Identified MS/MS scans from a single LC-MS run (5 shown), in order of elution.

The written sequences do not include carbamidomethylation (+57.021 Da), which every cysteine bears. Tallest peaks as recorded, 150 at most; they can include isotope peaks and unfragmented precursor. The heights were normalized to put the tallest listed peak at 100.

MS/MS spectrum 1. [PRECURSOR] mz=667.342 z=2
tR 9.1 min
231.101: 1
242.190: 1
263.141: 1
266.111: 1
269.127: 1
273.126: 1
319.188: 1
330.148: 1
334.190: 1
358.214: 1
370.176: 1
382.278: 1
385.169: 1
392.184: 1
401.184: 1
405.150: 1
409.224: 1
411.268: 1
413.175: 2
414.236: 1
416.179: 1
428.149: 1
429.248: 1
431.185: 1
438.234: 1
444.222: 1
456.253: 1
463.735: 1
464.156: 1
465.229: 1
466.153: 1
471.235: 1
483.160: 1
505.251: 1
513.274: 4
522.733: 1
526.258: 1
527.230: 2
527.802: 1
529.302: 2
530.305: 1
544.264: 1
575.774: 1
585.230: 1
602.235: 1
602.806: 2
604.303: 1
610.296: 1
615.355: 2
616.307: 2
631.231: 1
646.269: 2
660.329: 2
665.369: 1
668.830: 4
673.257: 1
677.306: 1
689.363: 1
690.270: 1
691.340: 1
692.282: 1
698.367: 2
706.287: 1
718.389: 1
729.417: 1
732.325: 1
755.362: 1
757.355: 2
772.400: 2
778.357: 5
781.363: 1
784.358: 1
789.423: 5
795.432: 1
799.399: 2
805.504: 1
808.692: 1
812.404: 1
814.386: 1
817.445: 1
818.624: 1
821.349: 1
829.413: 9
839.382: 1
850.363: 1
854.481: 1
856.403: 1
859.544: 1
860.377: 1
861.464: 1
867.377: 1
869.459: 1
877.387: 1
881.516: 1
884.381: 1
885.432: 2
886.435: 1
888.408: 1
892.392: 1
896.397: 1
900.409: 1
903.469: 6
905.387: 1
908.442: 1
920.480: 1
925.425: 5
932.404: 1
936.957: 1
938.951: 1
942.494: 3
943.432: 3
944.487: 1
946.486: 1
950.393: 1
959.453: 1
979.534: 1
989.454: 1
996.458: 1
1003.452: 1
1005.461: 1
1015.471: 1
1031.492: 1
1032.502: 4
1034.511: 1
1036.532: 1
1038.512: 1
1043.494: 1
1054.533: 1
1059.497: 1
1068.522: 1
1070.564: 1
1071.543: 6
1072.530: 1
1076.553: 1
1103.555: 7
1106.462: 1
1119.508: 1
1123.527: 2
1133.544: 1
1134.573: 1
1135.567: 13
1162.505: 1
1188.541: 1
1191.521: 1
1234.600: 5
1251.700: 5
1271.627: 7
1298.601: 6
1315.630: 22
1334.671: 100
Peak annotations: [(529.30, "y4"), (772.40, "y6 +NE"), (829.41, "y7 +G"), (942.49, "y8 +L"), (1071.54, "y9 +E"), (1234.60, "y10 +Y"), (263.14, "b2 +VY"), (392.18, "b3 +E"), (755.36, "y6-NH3"), (1054.53, "y9-NH3"), (544.26, "b5-H2O")]
Sequence: VYELGNEPERK [good, 90%]
Probable second peptide in the scan: ETAENYLGHTAK/2 at m/z 667.33, with y4 456.25, y5 513.27, y7 789.42, y8 903.47, y9 1032.50

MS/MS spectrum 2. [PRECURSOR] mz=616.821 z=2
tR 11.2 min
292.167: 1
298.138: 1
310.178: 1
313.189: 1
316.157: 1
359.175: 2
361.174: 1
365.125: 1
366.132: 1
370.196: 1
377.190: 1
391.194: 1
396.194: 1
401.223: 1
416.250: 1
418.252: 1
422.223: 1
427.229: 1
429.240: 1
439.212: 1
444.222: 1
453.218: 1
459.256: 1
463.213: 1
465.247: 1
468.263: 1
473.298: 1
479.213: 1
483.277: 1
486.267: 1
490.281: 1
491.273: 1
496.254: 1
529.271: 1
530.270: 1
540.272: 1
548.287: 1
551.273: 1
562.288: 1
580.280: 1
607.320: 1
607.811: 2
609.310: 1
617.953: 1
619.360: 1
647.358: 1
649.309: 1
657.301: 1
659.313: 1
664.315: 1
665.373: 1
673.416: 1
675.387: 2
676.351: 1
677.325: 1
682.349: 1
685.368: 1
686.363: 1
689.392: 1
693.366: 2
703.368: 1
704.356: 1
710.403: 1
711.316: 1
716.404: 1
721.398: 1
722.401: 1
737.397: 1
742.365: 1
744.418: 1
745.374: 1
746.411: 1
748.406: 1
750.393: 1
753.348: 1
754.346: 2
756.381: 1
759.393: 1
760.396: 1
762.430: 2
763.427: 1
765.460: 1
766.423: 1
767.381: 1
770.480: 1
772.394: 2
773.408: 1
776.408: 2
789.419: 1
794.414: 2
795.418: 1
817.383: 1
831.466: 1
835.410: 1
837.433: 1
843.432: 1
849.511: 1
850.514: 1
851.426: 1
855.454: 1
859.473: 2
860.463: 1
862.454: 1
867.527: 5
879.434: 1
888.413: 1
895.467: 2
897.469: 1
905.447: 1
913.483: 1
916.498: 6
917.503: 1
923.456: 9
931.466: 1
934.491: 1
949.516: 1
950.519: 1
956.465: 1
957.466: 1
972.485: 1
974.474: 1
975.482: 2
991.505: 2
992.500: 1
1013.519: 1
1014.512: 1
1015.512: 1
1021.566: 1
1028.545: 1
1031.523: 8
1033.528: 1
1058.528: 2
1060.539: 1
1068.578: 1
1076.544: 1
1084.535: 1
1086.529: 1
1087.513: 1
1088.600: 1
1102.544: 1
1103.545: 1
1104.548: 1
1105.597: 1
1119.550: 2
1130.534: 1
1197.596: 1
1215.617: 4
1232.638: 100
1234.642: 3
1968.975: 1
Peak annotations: [(310.18, "y2 +YK"), (837.43, "y7"), (396.19, "b3 +[Gln->pyro-Glu]-QQR"), (580.28, "b5 +PS"), (693.37, "b6 +L"), (794.41, "b7 +T"), (923.46, "b8 +E"), (1086.53, "b9 +Y"), (292.17, "y2-H2O"), (776.41, "b7-H2O"), (905.45, "b8-H2O"), (665.37, "a6"), (766.42, "a7"), (895.47, "a8"), (1058.53, "a9"), (607.81, "prec-H2O++"), (795.42, "b7 M+1")]
Sequence: [Gln->pyro-Glu]-QQRPSLTEYK [good, 90%]

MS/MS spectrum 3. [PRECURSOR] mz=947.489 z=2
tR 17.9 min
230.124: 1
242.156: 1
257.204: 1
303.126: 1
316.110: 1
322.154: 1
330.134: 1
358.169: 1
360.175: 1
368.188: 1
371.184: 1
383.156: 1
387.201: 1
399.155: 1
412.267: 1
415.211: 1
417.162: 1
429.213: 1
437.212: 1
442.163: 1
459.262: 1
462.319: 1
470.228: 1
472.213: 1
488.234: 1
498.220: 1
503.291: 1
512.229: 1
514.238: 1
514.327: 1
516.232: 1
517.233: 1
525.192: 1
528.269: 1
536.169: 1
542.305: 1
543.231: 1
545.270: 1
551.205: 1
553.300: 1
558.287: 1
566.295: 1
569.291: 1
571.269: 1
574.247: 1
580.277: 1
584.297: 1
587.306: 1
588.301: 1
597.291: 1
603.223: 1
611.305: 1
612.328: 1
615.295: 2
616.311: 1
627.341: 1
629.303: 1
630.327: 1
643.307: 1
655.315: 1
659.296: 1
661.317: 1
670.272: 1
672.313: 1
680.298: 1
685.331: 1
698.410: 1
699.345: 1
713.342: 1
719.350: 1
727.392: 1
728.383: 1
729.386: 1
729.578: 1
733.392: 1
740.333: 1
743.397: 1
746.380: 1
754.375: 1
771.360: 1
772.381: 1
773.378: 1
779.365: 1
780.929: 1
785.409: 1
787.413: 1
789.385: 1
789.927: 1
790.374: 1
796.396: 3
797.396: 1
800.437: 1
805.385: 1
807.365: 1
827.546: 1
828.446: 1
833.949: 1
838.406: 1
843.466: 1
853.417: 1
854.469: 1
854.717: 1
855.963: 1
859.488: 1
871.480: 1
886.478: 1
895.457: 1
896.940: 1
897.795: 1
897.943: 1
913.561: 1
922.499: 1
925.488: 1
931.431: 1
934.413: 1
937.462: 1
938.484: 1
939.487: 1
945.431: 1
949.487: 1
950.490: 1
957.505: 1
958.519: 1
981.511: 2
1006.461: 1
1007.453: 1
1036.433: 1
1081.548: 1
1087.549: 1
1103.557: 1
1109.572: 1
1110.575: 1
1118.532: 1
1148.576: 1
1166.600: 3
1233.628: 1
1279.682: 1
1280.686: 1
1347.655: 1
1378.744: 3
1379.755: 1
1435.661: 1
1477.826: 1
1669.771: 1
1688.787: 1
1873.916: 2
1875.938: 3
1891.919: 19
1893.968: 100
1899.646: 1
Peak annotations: [(437.21, "y3 +FDR"), (699.35, "y5 +YV"), (796.40, "y6 +P"), (981.51, "y8 +GK"), (1109.57, "y9 +Q"), (1166.60, "y10 +G"), (1279.68, "y11 +I"), (1378.74, "y12 +V"), (1477.83, "y13 +V"), (789.93, "y14++ +T"), (854.47, "y15++ +E"), (316.11, "b3 +GEE"), (417.16, "b4 +T"), (516.23, "b5 +V"), (615.30, "b6 +V"), (728.38, "b7 +I"), (785.41, "b8 +G"), (779.37, "y6-NH3"), (1148.58, "y10-H2O"), (780.93, "y14-H2O++"), (399.16, "b4-H2O"), (498.22, "b5-H2O"), (597.29, "b6-H2O"), (895.46, "b9-H2O"), (1081.55, "b11-NH3"), (488.23, "a5"), (587.31, "a6"), (938.48, "prec-H2O++"), (1893.97, "prec"), (517.23, "b5 M+1"), (729.39, "b7 M+1"), (797.40, "y6 M+1"), (1110.58, "y9 M+1"), (1280.69, "y11 M+1"), (1379.76, "y12 M+1")]
Sequence: GEETVVIGQGKPYVFDR [good, 90%]

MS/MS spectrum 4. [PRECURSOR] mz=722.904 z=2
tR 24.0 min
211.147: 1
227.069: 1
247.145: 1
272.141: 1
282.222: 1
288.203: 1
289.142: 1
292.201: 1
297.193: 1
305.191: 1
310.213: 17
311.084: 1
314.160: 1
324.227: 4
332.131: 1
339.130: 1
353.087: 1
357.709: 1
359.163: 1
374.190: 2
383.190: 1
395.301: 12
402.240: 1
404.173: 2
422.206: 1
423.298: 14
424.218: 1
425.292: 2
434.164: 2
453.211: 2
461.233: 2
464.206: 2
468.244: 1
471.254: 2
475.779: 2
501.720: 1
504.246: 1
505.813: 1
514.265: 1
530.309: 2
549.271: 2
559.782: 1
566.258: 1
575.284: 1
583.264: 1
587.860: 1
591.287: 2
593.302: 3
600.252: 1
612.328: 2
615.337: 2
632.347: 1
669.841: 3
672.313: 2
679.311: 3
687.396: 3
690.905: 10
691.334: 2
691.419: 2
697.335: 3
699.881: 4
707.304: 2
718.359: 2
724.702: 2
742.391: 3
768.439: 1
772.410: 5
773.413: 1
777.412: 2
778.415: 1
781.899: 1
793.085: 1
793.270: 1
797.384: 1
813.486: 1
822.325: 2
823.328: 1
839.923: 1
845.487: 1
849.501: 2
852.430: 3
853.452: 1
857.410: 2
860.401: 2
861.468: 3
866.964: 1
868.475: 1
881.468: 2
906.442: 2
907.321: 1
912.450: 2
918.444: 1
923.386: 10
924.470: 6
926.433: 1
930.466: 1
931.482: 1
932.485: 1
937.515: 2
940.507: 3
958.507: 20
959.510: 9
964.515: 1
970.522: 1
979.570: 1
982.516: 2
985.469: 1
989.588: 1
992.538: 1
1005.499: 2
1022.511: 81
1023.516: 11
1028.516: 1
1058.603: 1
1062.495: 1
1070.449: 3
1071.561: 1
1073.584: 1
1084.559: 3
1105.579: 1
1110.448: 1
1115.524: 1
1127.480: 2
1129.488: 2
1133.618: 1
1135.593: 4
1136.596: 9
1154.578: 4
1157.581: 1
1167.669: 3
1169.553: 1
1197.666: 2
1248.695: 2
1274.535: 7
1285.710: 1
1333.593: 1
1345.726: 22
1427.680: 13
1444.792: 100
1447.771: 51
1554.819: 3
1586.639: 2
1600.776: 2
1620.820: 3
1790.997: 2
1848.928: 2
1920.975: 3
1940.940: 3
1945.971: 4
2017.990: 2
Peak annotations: [(288.20, "y2 +IR"), (530.31, "y4 +QN"), (1022.51, "y8"), (1135.59, "y9 +I"), (1345.73, "y11 +PI"), (310.21, "b3 +VPI"), (423.30, "b4 +I"), (958.51, "y8-CH4SO"), (559.78, "y9-NH3++"), (292.20, "b3-H2O"), (282.22, "a3"), (395.30, "a4"), (690.91, "prec-CH4SO++"), (1444.79, "prec"), (324.23, "PII internal"), (959.51, "y8-CH4SO M+1"), (1023.52, "y8 M+1")]
Sequence: VPIIPM[Oxidation]FTQNIR [firm, 99%]

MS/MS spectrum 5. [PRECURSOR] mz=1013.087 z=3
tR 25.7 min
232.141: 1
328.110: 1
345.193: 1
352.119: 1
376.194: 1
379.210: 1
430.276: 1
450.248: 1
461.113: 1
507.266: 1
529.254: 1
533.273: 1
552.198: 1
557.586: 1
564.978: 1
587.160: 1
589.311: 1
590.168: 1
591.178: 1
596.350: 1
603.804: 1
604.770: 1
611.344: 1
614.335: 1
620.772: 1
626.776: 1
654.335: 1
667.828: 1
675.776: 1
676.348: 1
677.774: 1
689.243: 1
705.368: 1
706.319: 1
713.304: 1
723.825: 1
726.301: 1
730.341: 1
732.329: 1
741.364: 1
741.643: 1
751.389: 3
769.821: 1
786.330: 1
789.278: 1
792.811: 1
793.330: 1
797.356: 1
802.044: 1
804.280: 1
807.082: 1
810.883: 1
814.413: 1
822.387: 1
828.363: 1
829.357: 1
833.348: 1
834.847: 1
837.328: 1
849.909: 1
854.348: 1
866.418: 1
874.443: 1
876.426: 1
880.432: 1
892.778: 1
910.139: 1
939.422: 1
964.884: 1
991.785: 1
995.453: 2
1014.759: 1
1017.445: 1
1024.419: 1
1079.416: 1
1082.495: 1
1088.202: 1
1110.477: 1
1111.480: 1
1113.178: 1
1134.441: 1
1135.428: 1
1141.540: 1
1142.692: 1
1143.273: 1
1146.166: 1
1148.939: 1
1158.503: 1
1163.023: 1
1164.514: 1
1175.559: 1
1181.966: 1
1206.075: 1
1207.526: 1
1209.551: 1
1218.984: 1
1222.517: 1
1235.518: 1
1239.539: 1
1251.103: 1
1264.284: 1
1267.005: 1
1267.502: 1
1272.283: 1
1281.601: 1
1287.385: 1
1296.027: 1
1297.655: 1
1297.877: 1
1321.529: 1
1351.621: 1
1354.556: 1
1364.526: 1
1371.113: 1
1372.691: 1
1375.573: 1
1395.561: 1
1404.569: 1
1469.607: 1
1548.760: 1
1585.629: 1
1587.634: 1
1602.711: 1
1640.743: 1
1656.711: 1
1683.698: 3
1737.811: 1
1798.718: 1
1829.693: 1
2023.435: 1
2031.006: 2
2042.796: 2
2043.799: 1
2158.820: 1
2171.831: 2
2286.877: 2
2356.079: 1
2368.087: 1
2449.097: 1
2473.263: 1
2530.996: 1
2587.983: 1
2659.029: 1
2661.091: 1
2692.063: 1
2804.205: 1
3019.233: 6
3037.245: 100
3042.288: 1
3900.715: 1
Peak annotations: [(232.14, "y2 +GR"), (379.21, "y3 +F"), (450.25, "y4 +A"), (507.27, "y5 +G"), (654.34, "y6 +F"), (751.39, "y7 +P"), (376.19, "y7++"), (866.42, "y8 +D"), (1110.48, "y10 +DE"), (1239.54, "y11 +E"), (1354.56, "y12 +D"), (677.77, "y12++"), (1079.42, "y19++"), (345.19, "b3 +STR"), (589.31, "b5 +PF"), (676.35, "b6 +S"), (880.43, "b8 +GF"), (995.45, "b9 +D"), (1207.53, "b11 +PD"), (1469.61, "b13 +DM[Oxidation]"), (792.81, "b14++ +D"), (1683.70, "b15 +V"), (1798.72, "b16 +D"), (2042.80, "b18 +ED"), (2171.83, "b19 +E"), (2286.88, "b20 +D"), (2531.00, "b22 +PF"), (2587.98, "b23 +G"), (2659.03, "b24 +A"), (1222.52, "y11-NH3"), (726.30, "b13-H2O++"), (833.35, "b15-H2O++"), (1135.43, "b20-NH3++"), (1321.53, "b24-NH3++"), (3037.25, "prec"), (1111.48, "y10 M+1"), (2043.80, "b18 M+1")]
Sequence: STRPFSGFDPDDM[Oxidation]DVDEDEDPFGAFGR [good, 90%]

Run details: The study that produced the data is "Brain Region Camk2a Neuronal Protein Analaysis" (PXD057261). This sample is of Mus musculus origin. Cleaved with trypsin. Which instrument? timsTOF Pro.